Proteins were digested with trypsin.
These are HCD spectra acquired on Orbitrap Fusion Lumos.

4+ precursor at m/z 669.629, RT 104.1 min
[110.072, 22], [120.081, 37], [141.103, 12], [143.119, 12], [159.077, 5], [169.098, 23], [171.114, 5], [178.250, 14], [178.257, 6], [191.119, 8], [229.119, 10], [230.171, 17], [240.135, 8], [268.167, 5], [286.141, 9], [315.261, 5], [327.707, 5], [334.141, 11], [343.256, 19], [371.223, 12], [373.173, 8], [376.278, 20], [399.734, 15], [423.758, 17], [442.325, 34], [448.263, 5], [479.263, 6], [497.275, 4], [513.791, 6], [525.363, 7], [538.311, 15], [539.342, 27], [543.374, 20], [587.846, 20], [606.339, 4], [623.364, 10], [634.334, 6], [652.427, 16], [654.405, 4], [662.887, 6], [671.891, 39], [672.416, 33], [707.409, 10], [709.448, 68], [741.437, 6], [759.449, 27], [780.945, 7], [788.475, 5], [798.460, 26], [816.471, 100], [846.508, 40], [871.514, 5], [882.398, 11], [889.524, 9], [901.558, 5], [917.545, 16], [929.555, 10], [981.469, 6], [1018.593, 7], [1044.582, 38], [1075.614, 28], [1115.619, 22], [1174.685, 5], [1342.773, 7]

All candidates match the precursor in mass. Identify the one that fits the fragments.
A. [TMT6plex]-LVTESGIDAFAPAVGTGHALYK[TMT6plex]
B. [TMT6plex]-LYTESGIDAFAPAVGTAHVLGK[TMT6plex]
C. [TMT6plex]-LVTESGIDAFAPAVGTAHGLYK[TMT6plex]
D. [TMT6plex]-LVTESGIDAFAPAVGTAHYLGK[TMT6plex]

Answer: C ([TMT6plex]-LVTESGIDAFAPAVGTAHGLYK[TMT6plex]).

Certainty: near certain
What each peak is:
| m/z | ion |
|---|---|
| 376.28 | y1+ |
| 539.34 | y2+ |
| 652.43 | y3+ |
| 709.45 | y4+ |
| 846.51 | y5+ |
| 423.76 | y5++ |
| 917.55 | y6+ |
| 1018.59 | y7+ |
| 1075.61 | y8+ |
| 538.31 | y8++ |
| 1174.69 | y9+ |
| 587.85 | y9++ |
| 623.36 | y10++ |
| 1342.77 | y11+ |
| 671.89 | y11++ |
| 448.26 | y11+++ |
| 707.41 | y12++ |
| 780.95 | y13++ |
| 343.26 | b1+ |
| 442.33 | b2+ |
| 543.37 | b3+ |
| 672.42 | b4+ |
| 759.45 | b5+ |
| 816.47 | b6+ |
| 929.56 | b7+ |
| 1044.58 | b8+ |
| 1115.62 | b9+ |
| 662.89 | y11-H2O++ |
| 525.36 | b3-H2O+ |
| 654.41 | b4-H2O+ |
| 741.44 | b5-H2O+ |
| 798.46 | b6-H2O+ |
| 315.26 | a1+ |
| 788.48 | a6+ |
| 901.56 | a7+ |
| 141.10 | AP-CO internal |
| 143.12 | GI-CO internal |
| 159.08 | GT internal |
| 169.10 | AP internal |
| 171.11 | GI internal |
| 229.12 | ID internal |
| 240.14 | APA internal |
| 268.17 | PAV internal |
| 286.14 | GID internal |
| 334.14 | DAF internal |
| 373.17 | SGID internal |
| 497.28 | PAVGTA internal |
| 110.07 | Imm-H |
| 120.08 | Imm-F |
| 230.17 | intact tag |